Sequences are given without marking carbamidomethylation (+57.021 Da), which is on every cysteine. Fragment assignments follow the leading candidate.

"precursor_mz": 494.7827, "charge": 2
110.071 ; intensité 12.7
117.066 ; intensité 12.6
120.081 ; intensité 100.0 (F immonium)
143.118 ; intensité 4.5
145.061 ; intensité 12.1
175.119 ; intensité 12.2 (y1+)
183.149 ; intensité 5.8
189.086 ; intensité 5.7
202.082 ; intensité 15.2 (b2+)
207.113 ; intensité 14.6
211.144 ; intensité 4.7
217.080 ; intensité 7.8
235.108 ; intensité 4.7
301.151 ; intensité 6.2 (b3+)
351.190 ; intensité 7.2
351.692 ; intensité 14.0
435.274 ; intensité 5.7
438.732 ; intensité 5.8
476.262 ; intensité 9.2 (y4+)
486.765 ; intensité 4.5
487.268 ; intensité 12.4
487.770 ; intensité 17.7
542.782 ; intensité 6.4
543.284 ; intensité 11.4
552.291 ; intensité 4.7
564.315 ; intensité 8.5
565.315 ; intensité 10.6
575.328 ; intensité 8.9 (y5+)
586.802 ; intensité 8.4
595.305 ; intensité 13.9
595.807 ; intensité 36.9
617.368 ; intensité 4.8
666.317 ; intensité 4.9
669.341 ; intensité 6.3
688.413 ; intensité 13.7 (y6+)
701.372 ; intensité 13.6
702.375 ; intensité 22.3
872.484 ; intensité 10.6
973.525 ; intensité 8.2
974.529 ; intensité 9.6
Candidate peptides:
1) SNVIVPFGR, 0.99
PTMs: none | Elemental formula: C45H73N13O12 | Error: +0.7 ppm | Explained intensity: 33% | Bonds covered: 5 of 8 | Precursor neutral mass: 987.551 Da | Order not shown by the fragments: S1-N2, P6-G8

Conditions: The specimen is from Scophthalmus maximus. The sample: material: liver lipid droplets; time: 48 hours post-injection; treatment: PBS injection (control). Proteins were cut into peptides with trypsin. Fragmentation was carried out by HCD, with Q Exactive HF as the instrument.